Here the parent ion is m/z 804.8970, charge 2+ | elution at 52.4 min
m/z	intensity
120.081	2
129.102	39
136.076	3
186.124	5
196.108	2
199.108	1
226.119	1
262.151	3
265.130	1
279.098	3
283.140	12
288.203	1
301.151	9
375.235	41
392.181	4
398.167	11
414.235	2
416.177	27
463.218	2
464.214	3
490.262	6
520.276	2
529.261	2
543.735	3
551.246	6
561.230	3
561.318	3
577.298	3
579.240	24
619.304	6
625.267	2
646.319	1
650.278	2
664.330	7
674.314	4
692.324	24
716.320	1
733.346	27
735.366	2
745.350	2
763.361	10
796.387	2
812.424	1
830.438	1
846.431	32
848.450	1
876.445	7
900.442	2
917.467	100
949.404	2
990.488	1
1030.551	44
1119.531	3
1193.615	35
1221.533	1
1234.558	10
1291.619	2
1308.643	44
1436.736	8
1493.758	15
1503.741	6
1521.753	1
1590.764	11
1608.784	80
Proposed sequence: DGKDYIALNEDLRS
Confidence in the match: low
Not ruled out: DGKDYLALNEDLRS - low
The sequence fits with Ile and with Leu.
Observed mass: 1607.779 Da
What each peak is under the best match:
immonium Y	136.076
int. GK	186.124
y2	262.151
int. DY	279.098
b3-H2O	283.140
b3	301.151
y3	375.235
int. DYI	392.181
b4-H2O	398.167
b4	416.177
int. DYIA	463.218
int. GKDY	464.214
y4	490.262
int. KDYI	520.276
a5	551.246
b5-H2O	561.230
b5	579.240
y5	619.304
a6	664.330
b6	692.324
y6-NH3	716.320
y6	733.346
a7	735.366
b7-H2O	745.350
b7	763.361
prec-NH3++	796.387
y7	846.431
a8	848.450
b8	876.445
y8-NH3	900.442
y8	917.467
b9	990.488
y9	1030.551
b10	1119.531
y10	1193.615
b11	1234.558
y11-NH3	1291.619
y11	1308.643
y12	1436.736
y13	1493.758
b13	1503.741
prec	1608.784

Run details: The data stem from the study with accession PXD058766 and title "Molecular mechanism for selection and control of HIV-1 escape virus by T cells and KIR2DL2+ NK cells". Organisms in this study: Homo sapiens and Human immunodeficiency virus 1. Recorded for this sample: strain: CD4.221-C*12:02; material: B lymphoblastoid cells; treatment: HIV-1 NL4-3 PolV472A infection; genotype: virus Pol V472A mutant; time: 3 days post infection; extract: HLA class I peptides (W6/32 immunoprecipitation); fraction: even fraction pool. The workflow contained no protease digestion step. Mass spectrometer: Q Exactive HF.